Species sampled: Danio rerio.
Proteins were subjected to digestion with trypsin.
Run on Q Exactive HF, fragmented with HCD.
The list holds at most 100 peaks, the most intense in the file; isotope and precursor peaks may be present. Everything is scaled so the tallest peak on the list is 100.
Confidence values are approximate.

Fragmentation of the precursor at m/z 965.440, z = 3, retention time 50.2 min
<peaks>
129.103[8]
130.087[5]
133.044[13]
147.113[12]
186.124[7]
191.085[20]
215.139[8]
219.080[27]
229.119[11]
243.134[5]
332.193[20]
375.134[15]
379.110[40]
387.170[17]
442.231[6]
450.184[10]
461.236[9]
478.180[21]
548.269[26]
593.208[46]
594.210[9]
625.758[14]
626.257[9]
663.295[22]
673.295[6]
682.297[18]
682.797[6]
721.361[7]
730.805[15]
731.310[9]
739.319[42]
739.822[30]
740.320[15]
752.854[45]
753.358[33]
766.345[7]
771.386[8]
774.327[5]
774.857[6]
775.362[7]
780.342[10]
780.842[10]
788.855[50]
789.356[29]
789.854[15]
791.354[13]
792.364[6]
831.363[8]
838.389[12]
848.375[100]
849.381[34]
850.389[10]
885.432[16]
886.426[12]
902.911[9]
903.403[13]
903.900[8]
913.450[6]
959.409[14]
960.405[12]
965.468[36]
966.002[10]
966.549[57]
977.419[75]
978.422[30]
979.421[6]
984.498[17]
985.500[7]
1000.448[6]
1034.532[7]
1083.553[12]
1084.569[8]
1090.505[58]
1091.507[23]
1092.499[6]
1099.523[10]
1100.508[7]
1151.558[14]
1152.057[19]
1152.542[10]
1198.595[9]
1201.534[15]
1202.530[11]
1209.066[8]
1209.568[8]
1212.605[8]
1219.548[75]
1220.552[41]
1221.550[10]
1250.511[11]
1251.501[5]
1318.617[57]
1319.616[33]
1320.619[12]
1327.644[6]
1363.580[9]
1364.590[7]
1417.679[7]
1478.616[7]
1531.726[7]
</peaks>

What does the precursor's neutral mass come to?
Neutral mass: 2893.298 Da; formula: (m/z − 1.00728) × 3.

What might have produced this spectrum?
M[Oxidation]AC[Carbamidomethyl]VDPSTKDELNVVEIEGQDSEGQK
Conf.: very strong, 99%

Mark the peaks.
147.11 -> y1, 332.19 -> y3, 461.24 -> y4, 548.27 -> y5, 663.30 -> y6, 791.35 -> y7, 848.38 -> y8, 977.42 -> y9, 1090.51 -> y10, 1219.55 -> y11, 1318.62 -> y12, 1417.68 -> y13, 1531.73 -> y14, 1151.56 -> y21(2+), 1209.07 -> y22(2+), 219.08 -> b2, 379.11 -> b3, 478.18 -> b4, 593.21 -> b5, 1250.51 -> b11, 625.76 -> b11(2+), 1363.58 -> b12, 682.30 -> b12(2+), 739.32 -> b13(2+), 788.86 -> b14(2+), 838.39 -> b15(2+), 902.91 -> b16(2+), 129.10 -> y1-H2O, 130.09 -> y1-NH3, 774.33 -> y7-NH3, 959.41 -> y9-H2O, 1201.53 -> y11-H2O, 626.26 -> b6-CH4SO, 673.30 -> b12-H2O(2+), 730.81 -> b13-NH3(2+), 780.34 -> b14-NH3(2+), 191.09 -> a2, 450.18 -> a4, 215.14 -> internal EL-CO, 229.12 -> internal VE, 243.13 -> internal EL, 375.13 -> internal C[Carbamidomethyl]VD, 442.23 -> internal NVVE, 133.04 -> immonium C(cam), 594.21 -> b5 iso1, 682.80 -> b12(2+) iso1, 731.31 -> b13-NH3(2+) iso1, 739.82 -> b13(2+) iso1, 740.32 -> b13(2+) iso2, 780.84 -> b14-NH3(2+) iso1, 789.36 -> b14(2+) iso1, 789.85 -> b14(2+) iso2, 792.36 -> y7 iso1, 849.38 -> y8 iso1, 850.39 -> y8 iso2, 960.41 -> y9-H2O iso1, 978.42 -> y9 iso1, 979.42 -> y9 iso2, 1091.51 -> y10 iso1, 1152.06 -> y21(2+) iso1, 1202.53 -> y11-H2O iso1, 1209.57 -> y22(2+) iso1, 1220.55 -> y11 iso1, 1221.55 -> y11 iso2, 1319.62 -> y12 iso1, 1320.62 -> y12 iso2, 1364.59 -> b12 iso1

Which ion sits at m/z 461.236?
It is y4 at m/z 461.236: the last 4 residues (EGQK), charge 1+.

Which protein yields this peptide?
Nucleophosmin (npm1a, E7FCU0), residues 40 to 65.

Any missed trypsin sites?
Yes; the enzyme missed 1, after K9.